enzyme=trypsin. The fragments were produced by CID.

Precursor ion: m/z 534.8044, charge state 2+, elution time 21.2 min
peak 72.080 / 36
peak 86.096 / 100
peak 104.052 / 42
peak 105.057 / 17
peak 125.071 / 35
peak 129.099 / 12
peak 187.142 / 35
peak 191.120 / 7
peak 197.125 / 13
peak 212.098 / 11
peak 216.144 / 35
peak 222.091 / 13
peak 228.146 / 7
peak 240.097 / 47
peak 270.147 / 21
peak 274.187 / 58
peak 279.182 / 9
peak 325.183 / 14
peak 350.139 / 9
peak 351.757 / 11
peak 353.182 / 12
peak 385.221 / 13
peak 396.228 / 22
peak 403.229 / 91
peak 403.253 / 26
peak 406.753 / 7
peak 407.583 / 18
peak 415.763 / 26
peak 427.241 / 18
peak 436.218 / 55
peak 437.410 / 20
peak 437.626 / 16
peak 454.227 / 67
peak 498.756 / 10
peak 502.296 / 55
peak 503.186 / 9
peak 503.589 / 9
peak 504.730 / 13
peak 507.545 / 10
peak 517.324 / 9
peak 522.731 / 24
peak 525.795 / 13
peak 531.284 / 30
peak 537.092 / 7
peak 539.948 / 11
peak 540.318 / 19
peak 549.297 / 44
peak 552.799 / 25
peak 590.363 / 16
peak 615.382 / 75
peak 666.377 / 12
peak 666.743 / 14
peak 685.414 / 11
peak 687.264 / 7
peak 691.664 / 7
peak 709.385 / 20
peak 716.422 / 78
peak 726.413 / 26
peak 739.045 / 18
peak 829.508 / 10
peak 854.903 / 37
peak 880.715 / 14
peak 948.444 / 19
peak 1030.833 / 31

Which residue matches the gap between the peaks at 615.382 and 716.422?
Between the peaks lies a gap of 101.040, matching threonine (T), for which the residue mass is 101.048.

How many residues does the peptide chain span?
9 residues in total.

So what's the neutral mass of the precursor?
From (m/z − 1.00728) × 2 we get 1067.594 Da.

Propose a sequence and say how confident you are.
1. [Gln->pyro-Glu]-QQLTLVEVR: secure, 99%

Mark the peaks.
274.187 (y2), 403.229 (y3), 502.296 (y4), 615.382 (y5), 716.422 (y6), 829.508 (y7), 240.097 (b2), 353.182 (b3), 454.227 (b4), 666.377 (b6), 385.221 (y3-H2O), 406.753 (y7-NH3++), 222.091 (b2-H2O), 436.218 (b4-H2O), 549.297 (b5-H2O), 325.183 (a3), 525.795 (prec-H2O++), 72.080 (imm(V)), 86.096 (imm(L/I))

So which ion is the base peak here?
The ion imm(L/I) accounts for m/z 86.096: the immonium ion of leucine or isoleucine.